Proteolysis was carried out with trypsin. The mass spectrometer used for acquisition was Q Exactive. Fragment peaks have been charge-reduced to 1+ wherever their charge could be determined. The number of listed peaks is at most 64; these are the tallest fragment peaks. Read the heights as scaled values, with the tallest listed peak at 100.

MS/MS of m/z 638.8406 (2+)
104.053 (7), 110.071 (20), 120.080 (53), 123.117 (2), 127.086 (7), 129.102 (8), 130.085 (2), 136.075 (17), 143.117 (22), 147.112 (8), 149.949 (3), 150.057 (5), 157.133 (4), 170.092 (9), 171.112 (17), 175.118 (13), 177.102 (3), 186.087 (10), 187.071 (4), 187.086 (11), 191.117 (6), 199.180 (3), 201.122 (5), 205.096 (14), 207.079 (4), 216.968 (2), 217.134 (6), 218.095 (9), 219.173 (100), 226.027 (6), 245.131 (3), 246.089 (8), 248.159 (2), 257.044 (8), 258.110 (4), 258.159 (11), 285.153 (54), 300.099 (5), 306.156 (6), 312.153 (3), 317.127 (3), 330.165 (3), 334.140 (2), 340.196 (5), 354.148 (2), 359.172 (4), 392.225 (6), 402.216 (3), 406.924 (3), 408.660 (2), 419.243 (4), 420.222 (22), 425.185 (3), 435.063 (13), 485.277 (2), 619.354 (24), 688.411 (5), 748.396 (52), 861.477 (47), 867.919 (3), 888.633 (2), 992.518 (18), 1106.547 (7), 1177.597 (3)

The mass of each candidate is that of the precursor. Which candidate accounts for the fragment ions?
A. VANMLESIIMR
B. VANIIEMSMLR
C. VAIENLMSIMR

A. The matched b and y ions number 10 for A, 6 for B and 5 for C.

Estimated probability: 99%
Matched peaks:
* 285.153 = b3
* 748.396 = y6
* 861.477 = y7
* 619.354 = y5
* 143.117 = a2
* 992.518 = y8
* 171.112 = b2
* 175.118 = y1
* 104.053 = imm(M)
* 306.156 = y2
* 359.172 = int. NML
* 419.243 = y3
* 317.127 = int. ANM
* 1177.597 = y10
* 402.216 = y3-NH3
* 330.165 = int. LES
* 312.153 = int. LES-H2O